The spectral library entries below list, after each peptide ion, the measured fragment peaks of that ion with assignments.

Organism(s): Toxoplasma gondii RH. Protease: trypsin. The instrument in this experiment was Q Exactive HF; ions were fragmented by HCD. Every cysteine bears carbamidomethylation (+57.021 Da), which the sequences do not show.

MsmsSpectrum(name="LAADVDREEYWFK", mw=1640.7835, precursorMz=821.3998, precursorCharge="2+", peakList=[(120.081, 74.3, "imm F"), (129.103, 63.1, "y1-H2O"), (130.065, 29.2), (130.086, 45.9, "y1-NH3"), (131.707, 5.3), (132.081, 7.0), (136.076, 37.7, "imm Y"), (147.113, 68.8, "y1"), (157.134, 25.0, "a2"), (157.147, 5.8), (159.077, 4.2), (159.092, 100.0, "imm W"), (166.507, 5.3), (169.060, 5.7), (171.074, 5.7), (175.119, 5.6), (185.128, 37.2, "b2"), (199.182, 7.4), (212.102, 10.0), (226.117, 7.1), (258.110, 5.7, "internal AAD"), (261.155, 10.5), (276.170, 11.7, "y2-H2O"), (294.181, 75.0, "y2"), (302.535, 7.6), (306.158, 9.5), (355.107, 20.2), (371.195, 11.7, "b4"), (452.156, 5.7), (453.191, 5.2), (475.244, 6.3), (480.258, 15.6, "y3"), (490.118, 6.0), (529.261, 6.9, "y7++"), (578.266, 6.1, "y8-NH3++"), (636.308, 8.8, "y9++"), (643.319, 10.1, "y4"), (643.826, 11.1), (644.312, 6.6), (729.337, 7.4, "y11++"), (736.356, 9.9), (745.050, 9.8), (745.183, 6.3), (764.858, 16.1, "y12++"), (812.405, 7.5, "precursor-H2O++"), (927.428, 6.7), (971.483, 9.9, "a9"), (978.417, 10.3), (999.470, 50.7, "b9"), (1057.502, 8.0, "y7"), (1134.541, 23.0, "a10"), (1162.542, 71.9, "b10"), (1172.533, 12.1, "y8"), (1189.577, 9.2), (1235.542, 6.6), (1271.607, 6.4, "y9"), (1276.607, 6.4), (1320.619, 43.4, "a11"), (1348.621, 47.2, "b11"), (1386.639, 8.3, "y10"), (1457.645, 8.2, "y11"), (1467.684, 22.1, "a12"), (1495.690, 17.5, "b12"), (1513.675, 8.8)])
Confidence: very strong, 99%

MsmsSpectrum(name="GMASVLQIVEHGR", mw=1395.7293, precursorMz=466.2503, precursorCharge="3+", peakList=[(113.071, 100.0), (114.124, 12.7), (116.070, 12.3), (120.701, 9.8), (129.102, 13.4), (152.961, 12.4), (159.093, 11.5), (161.075, 58.8, "a2"), (175.119, 21.1, "y1"), (185.165, 15.4), (189.069, 32.2, "b2"), (199.181, 19.2), (217.647, 13.0), (232.140, 20.4, "y2"), (240.134, 24.0), (242.150, 21.4, "internal LQ"), (302.577, 21.5), (306.322, 11.4), (353.073, 11.1), (369.199, 27.9, "y3"), (411.220, 13.6, "y7-NH3++"), (424.042, 10.9), (428.286, 15.2), (498.247, 17.7, "y4"), (574.892, 11.2), (597.311, 43.5, "y5"), (710.395, 32.6, "y6"), (745.022, 21.4), (821.438, 14.1), (838.447, 24.6, "y7")])
Confidence: very strong, 99%